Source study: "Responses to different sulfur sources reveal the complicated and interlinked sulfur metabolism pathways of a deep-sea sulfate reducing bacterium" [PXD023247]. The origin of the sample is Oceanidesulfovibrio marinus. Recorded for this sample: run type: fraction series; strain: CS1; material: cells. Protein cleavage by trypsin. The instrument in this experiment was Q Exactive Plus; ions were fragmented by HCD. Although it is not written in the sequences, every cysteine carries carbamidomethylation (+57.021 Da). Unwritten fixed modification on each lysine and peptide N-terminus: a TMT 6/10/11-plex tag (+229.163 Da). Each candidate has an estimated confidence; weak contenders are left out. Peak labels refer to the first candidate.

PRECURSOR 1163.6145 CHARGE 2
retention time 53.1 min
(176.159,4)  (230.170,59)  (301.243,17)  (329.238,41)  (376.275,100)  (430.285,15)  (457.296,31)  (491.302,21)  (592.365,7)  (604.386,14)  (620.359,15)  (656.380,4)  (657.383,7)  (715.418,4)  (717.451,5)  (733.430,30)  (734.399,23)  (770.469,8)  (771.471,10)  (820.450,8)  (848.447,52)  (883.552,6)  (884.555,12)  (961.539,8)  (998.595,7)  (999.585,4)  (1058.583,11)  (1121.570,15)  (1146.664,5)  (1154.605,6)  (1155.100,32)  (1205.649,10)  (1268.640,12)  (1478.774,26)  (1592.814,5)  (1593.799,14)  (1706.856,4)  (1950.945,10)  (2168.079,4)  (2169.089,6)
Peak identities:
230.170: intact tag
301.243: a1
329.238: b1
376.275: y1
457.296: b2
491.302: y2
592.365: a3
604.386: y3
620.359: b3
715.418: y4-H2O
733.430: y4
734.399: b4
820.450: a5
848.447: b5
961.539: y6
1058.583: b7
1121.570: y7
1154.605: parent-H2O²⁺
1155.100: parent-NH3²⁺
1205.649: b8
1268.640: y8
1478.774: b10
1592.814: y11
1593.799: b11
1706.856: y12
1950.945: b14
Sequence: VQYNNPLFCLDEIDK
Estimated confidence: 0.99
Theoretical neutral mass: 2325.2081 Da
Share of listed intensity explained: 85%
Bond coverage: 13 of 14
Observed mass: 2325.214 Da